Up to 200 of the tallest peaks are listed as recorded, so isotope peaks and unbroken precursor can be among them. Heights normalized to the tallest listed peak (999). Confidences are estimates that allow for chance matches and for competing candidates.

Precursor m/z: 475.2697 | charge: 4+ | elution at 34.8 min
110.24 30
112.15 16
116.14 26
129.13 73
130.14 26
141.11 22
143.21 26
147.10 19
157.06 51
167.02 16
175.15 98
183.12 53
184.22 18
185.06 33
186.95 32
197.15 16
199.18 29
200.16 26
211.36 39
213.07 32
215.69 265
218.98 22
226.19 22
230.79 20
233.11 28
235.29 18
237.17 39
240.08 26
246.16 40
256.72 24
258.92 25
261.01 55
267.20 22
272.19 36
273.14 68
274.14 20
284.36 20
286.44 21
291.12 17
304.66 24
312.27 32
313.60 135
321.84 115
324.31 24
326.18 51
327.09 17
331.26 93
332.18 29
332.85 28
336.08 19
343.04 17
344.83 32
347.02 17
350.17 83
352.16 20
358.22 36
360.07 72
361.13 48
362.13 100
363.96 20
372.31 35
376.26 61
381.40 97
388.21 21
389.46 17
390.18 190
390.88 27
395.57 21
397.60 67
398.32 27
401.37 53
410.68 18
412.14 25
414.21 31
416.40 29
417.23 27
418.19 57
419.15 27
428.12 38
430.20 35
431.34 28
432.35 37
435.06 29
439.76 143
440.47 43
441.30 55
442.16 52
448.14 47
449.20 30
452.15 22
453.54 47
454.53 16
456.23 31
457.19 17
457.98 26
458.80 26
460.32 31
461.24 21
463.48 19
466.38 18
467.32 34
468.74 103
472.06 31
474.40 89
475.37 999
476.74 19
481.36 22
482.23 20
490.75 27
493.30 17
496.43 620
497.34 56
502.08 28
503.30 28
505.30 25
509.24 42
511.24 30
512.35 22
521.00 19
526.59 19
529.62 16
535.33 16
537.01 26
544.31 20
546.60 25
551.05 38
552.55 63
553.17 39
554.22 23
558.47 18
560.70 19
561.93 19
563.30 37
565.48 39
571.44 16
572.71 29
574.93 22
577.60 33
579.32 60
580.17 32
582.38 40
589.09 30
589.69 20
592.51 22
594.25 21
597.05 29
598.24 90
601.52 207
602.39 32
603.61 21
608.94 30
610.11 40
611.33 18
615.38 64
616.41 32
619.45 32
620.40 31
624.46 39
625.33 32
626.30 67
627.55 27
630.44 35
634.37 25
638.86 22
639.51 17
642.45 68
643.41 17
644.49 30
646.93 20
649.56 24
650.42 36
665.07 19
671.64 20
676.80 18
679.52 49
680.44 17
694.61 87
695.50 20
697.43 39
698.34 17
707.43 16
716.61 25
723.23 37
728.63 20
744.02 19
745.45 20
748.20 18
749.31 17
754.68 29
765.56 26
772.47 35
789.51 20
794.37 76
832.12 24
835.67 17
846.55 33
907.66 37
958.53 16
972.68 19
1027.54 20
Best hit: APDKVADPIIVHPDVRR, 0.99
Mods: none
Molecular formula: C84H140N26O24
Precursor error: -1.9 ppm
Bond coverage: 11 of 16
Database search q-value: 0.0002
Species: Methylorubrum extorquens
Stretches of unproven order: A1-V5, I10-V11
Assigned peaks:
| m/z | ion |
|---|---|
| 157.06 | y1-H2O |
| 175.15 | y1 |
| 215.69 | y3++ |
| 273.14 | y4++ |
| 321.84 | y5++ |
| 331.26 | y2 |
| 390.18 | y6++ |
| 397.60 | b8++ |
| 401.37 | y10+++ |
| 439.76 | y7++ or y11+++ |
| 496.43 | y8++ |
| 582.38 | b6 |
| 601.52 | y10++ |
| 642.45 | y5 |
| 643.41 | y5 isotope |
| 694.61 | y12++ |
| 697.43 | b7 |
| 698.34 | b7 isotope |
| 794.37 | b8 |

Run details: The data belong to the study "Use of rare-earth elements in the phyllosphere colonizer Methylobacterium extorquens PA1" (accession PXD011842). Organism(s): Methylorubrum extorquens PA1. The protease here was trypsin. Mass spectrometer Orbitrap Fusion, fragmentation HCD. Fragment m/z values are accurate only to about 0.5.